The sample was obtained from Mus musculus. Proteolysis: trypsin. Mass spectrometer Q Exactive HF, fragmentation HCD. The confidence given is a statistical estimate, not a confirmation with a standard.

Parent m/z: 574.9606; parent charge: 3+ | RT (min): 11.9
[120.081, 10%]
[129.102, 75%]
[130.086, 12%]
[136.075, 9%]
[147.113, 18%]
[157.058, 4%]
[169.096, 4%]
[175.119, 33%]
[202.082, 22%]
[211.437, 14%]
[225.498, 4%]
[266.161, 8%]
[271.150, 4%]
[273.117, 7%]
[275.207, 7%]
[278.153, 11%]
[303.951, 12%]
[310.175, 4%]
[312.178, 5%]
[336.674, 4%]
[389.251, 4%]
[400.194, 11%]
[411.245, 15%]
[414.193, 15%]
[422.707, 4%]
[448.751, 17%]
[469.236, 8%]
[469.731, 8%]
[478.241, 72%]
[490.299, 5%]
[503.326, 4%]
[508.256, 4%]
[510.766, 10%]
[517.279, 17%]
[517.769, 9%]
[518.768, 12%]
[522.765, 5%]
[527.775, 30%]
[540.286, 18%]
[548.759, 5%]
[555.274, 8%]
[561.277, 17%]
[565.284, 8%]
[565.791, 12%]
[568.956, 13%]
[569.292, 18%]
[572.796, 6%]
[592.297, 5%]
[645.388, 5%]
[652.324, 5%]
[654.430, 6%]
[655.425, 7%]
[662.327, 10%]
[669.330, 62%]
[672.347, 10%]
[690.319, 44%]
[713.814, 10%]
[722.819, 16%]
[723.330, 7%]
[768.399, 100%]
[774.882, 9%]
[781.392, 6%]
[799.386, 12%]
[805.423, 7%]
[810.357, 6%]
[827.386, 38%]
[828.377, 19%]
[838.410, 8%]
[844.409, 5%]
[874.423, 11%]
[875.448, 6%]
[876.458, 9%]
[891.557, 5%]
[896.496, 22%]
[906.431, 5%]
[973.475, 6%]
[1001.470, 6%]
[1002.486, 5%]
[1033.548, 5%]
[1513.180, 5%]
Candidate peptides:
#1 RFQEEHKVEEVHR, 0.99
Mods: none; Chemical formula: C74H115N25O23; Mass error: +0.1 ppm; Explained intensity: 58%; Neutral mass: 1721.860 Da; Residues whose order the peaks leave open: R1-E4
Annotation: {"y1+ +R": 175.12, "y2+ +H": 312.18, "y3+ +V": 411.25, "y4+ +E": 540.29, "y5+ +E": 669.33, "y6+ +V": 768.40, "y7+ +K": 896.50, "y7++": 448.75, "y8+ +H": 1033.55, "y8++": 517.28, "b4+": 561.28, "b5+ +E": 690.32, "b6+ +H": 827.39, "b6++": 414.19, "b7++ +K": 478.24, "b8++ +V": 527.78, "b9++ +E": 592.30, "b12++ +EVH": 774.88, "y9-H2O++": 572.80, "b6-NH3+": 810.36, "b7-H2O++": 469.24, "b7-NH3++": 469.73, "b8-H2O++": 518.77, "a5+": 662.33, "a6+": 799.39, "precursor-H2O+++": 568.96, "internal HK": 266.16, "immonium F": 120.08, "precursor-H2O+++ iso1": 569.29}